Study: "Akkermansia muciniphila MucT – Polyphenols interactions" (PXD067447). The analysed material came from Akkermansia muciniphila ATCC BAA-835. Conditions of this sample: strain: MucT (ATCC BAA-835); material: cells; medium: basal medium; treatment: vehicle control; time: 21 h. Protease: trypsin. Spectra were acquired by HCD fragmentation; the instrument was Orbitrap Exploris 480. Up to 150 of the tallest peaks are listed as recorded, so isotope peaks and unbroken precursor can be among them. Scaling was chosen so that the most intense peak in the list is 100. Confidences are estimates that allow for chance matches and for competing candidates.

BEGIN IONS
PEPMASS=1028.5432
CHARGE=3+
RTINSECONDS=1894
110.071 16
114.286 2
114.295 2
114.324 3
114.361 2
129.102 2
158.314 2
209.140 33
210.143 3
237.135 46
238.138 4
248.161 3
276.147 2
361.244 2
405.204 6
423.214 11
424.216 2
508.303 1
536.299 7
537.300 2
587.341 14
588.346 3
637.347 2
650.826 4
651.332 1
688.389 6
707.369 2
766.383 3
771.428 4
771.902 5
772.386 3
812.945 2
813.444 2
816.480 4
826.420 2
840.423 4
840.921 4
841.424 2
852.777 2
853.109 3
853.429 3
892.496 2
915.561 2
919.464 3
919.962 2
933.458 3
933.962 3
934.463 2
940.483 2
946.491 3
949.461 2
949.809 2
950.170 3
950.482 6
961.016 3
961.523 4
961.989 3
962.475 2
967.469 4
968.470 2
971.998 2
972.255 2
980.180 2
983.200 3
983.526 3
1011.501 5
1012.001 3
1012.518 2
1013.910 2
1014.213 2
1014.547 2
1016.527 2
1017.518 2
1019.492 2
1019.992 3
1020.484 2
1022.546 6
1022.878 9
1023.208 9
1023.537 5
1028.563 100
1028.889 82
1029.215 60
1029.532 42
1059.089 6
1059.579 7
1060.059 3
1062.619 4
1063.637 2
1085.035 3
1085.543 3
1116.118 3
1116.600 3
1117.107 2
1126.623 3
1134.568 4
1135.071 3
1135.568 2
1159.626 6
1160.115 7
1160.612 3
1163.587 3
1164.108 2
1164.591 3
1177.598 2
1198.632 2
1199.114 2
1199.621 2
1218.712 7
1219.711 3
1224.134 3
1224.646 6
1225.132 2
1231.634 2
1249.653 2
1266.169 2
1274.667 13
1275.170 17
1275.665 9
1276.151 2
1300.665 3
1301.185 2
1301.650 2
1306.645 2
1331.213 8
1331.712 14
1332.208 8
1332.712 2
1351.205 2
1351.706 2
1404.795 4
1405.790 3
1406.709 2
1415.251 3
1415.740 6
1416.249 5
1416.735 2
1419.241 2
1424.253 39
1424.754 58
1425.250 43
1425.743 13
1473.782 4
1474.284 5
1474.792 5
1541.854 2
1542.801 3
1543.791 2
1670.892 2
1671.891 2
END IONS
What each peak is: 248.161 is y2+, 361.244 is y3+, 587.341 is y5+, 688.389 is y6+, 816.480 is y7+, 915.561 is y8+, 1062.619 is y9+, 1218.712 is y11+, 1404.795 is y12+, 1541.854 is y13+, 771.428 is y13++, 1670.892 is y14+, 892.496 is y15++, 961.016 is y16++, 1059.089 is y18++, 1116.118 is y19++, 1159.626 is y20++, 1224.134 is y21++, 1274.667 is y22++, 1331.213 is y23++, 1424.253 is y24++, 1473.782 is y25++, 237.135 is b2+, 423.214 is b3+, 536.299 is b4+, 637.347 is b5+, 766.383 is b6+, 853.429 is b7+, 967.469 is b8+, 1163.587 is b10+, 1300.665 is b11+, 650.826 is b11++, 707.369 is b12++, 1542.801 is b13+, 771.902 is b13++, 840.423 is b14++, 933.458 is b15++, 961.989 is b16++, 1011.501 is b17++, 1085.035 is b18++, 1134.568 is b19++, 1198.632 is b20++, 129.102 is y1-H2O+, 1415.251 is y24-H2O++, 405.204 is b3-H2O+, 949.461 is b8-H2O+, 209.140 is a2+, 508.303 is a4+, 1022.546 is parent-H2O+++, 110.071 is H immonium, 210.143 is a2+ isotope, 238.138 is b2+ isotope, 424.216 is b3+ isotope, 537.300 is b4+ isotope, 588.346 is y5+ isotope, 651.332 is b11++ isotope, 840.921 is b14++ isotope, 841.424 is b14++ 2nd isotope, 933.962 is b15++ isotope, 934.463 is b15++ 2nd isotope, 961.523 is y16++ isotope, 968.470 is b8+ isotope, 1012.001 is b17++ isotope, 1022.878 is parent-H2O+++ isotope, 1023.208 is parent-H2O+++ 2nd isotope, 1023.537 is parent-H2O+++ 3rd isotope, 1085.543 is b18++ isotope, 1135.071 is b19++ isotope, 1135.568 is b19++ 2nd isotope, 1164.591 is b10+ isotope, 1219.711 is y11+ isotope, 1224.646 is y21++ isotope, 1275.170 is y22++ isotope, 1275.665 is y22++ 2nd isotope, 1331.712 is y23++ isotope, 1332.208 is y23++ 2nd isotope, 1332.712 is y23++ 3rd isotope, 1405.790 is y12+ isotope, 1424.754 is y24++ isotope, 1425.250 is y24++ 2nd isotope, 1425.743 is y24++ 3rd isotope, 1474.284 is y25++ isotope, 1474.792 is y25++ 2nd isotope, 1543.791 is b13+ isotope, 1671.891 is y14+ isotope
Possible peptides:
1) HVWLTESNPVHIEHWGVFVKTPEITK: firm
Modified residues: none | Formula: C145H215N37O38 | Monoisotopic mass: 3082.6029 Da | Precursor mass error: +1.6 ppm | Intensity explained: 58% | Bonds covered: 22 of 25 | Protein match: Glycoside hydrolase family 2 sugar binding (Amuc_0290, B2UMS6) | Taxon: Akkermansia muciniphila | Observed mass: 3082.608 Da